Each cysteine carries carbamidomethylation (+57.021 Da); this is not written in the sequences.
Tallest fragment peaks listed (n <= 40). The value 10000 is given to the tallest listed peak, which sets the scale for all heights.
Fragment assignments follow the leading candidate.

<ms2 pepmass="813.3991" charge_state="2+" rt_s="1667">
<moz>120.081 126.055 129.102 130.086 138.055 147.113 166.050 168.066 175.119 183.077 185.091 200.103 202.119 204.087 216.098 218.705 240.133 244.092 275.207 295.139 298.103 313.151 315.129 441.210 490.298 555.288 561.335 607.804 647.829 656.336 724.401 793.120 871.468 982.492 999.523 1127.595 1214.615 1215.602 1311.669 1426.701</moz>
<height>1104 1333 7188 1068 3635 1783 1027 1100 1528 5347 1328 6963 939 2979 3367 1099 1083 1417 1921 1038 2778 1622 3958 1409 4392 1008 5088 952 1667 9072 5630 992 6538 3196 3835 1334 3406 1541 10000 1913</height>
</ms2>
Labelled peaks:
1311.669	y11+
656.336	y11++
129.102	y1-H2O+
200.103	b2+
871.468	y7+
724.401	y6+
183.077	b2-NH3+
561.335	y5+
490.298	y4+
315.129	b3+
999.523	y8+
1214.615	y10+
216.098	internal SQ
982.492	y8-NH3+
298.103	b3-NH3+
275.207	y2+
1426.701	y12+
147.113	y1+
647.829	y11-NH3++
313.151	internal PSQ
244.092	internal QD
441.210	internal PSQQ
1127.595	y9+
185.091	internal PS
120.081	imm. F
130.086	y1-NH3+
295.139	internal PSQ-H2O
555.288	y9-H2O++
607.804	y10++
Suggested sequence: AQDPSQQFYASQKK - high, 99%
Formula: C71H108N20O24
Share of listed intensity explained: 85%
Protein match: Histidine kinase/HSP90-like ATPase domain-containing protein (DPMN_005153, A0A9D4MS56)
Taxon: Dreissena polymorpha
Order not shown by the fragments: A1-Q2, S11-Q12

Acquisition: The sample was obtained from Dreissena polymorpha. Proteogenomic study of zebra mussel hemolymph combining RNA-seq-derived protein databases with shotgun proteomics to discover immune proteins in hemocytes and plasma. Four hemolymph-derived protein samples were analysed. Protease for the digest: trypsin. The spectra were recorded on Q Exactive.